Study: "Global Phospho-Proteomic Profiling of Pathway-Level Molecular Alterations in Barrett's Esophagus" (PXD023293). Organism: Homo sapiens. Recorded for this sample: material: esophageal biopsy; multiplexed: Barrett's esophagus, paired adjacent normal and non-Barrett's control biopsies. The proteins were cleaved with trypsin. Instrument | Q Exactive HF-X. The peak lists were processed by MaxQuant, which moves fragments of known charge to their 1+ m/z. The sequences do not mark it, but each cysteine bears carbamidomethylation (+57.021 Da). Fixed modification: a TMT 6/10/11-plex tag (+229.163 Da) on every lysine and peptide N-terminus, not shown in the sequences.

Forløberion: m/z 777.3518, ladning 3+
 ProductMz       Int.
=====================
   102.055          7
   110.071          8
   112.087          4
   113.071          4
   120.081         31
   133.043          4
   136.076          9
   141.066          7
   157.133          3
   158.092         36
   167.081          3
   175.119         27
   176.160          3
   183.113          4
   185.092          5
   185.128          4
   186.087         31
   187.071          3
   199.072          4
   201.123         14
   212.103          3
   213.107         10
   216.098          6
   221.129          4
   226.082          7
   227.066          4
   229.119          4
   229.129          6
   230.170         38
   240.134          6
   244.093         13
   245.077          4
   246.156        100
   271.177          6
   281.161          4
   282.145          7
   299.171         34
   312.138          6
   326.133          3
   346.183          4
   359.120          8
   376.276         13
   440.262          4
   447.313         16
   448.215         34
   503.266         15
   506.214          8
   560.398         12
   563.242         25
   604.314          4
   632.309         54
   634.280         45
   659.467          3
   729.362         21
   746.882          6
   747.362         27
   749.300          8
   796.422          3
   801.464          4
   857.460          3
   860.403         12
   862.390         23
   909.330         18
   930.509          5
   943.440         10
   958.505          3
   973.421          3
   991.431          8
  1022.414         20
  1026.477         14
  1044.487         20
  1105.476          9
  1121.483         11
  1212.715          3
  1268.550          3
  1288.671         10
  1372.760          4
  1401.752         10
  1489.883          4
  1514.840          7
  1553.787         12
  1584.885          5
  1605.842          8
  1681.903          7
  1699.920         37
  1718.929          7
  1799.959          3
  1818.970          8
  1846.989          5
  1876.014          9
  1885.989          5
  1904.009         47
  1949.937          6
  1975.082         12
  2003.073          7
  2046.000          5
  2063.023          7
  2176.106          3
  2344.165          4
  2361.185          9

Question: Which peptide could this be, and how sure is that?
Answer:
* SADEPMTTFVLCNECGNR (confidence 99%)

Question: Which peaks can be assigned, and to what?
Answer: 102.055: immonium E, 112.087: immonium R-NH3, 120.081: immonium F, 133.043: immonium C(cam), 158.092: y1-NH3, 175.119: y1, 230.170: intact tag, 346.183: y3, 503.266: b3, 506.214: y4, 604.314: a4, 632.309: b4, 729.362: b5, 749.300: y6, 860.403: b6, 909.330: y7, 943.440: b7-H2O, 1022.414: y8, 1044.487: b8-H2O, 1121.483: y9, 1268.550: y10

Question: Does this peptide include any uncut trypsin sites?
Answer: Count: 0.

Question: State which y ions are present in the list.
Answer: y1, y3, y4, y6, y7, y8, y9 and y10.